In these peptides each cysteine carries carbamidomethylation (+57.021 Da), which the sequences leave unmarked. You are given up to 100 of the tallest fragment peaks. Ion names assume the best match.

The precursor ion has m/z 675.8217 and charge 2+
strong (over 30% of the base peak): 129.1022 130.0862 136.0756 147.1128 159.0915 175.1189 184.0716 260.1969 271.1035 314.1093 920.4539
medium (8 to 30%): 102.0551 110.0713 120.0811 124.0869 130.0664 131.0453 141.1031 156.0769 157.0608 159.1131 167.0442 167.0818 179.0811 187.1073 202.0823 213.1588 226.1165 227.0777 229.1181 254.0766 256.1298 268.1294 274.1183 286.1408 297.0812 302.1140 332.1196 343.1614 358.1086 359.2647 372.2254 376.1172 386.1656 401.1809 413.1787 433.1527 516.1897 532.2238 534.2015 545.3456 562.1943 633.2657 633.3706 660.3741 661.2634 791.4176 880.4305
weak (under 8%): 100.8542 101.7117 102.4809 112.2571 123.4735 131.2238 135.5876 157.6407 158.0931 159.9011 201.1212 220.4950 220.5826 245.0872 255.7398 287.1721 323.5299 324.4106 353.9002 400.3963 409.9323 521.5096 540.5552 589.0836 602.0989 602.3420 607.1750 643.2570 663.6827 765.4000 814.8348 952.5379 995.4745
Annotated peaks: 147.1128 (y1 +K); 260.1969 (y2 +L); 359.2647 (y3 +V); 545.3456 (y4 +W); 660.3741 (y5 +D); 791.4176 (y6 +M); 920.4539 (y7 +E); 131.0453 (b1 +[Carbamyl]-S); 245.0872 (b2 +N); 332.1196 (b3 +S); 129.1022 (y1-H2O); 130.0862 (y1-NH3); 227.0777 (b2-H2O); 314.1093 (b3-H2O); 413.1787 (b4-H2O); 358.1086 (internal EMD-H2O); 376.1172 (internal EMD); 401.1809 (internal DWV); 433.1527 (internal MDW); 532.2238 (internal MDWV); 562.1943 (internal EMDW); 102.0551 (imm E); 159.0915 (imm W)
Assignment: [Carbamyl]-SNSVEMDWVLK
Assignment confidence: almost certain
Modifications: carbamylation on the N-terminus | Explained intensity: 45% | Bond coverage: 10 of 10 | From protein: Heterogeneous nuclear ribonucleoprotein H2 (HNRNPH2, P55795) | Protein's organism: Homo sapiens | Residues whose order the peaks leave open: none

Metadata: Organism(s): Homo sapiens. Recorded for this sample: clinical group: histologically normal; time: adult; material: CD4+ T cells; extract: basic reversed-phase peptide fractionation; method: basic reversed-phase fractionation, LTQ Orbitrap Velos; fraction: 08. The digesting enzyme was trypsin. Fragmentation method: HCD.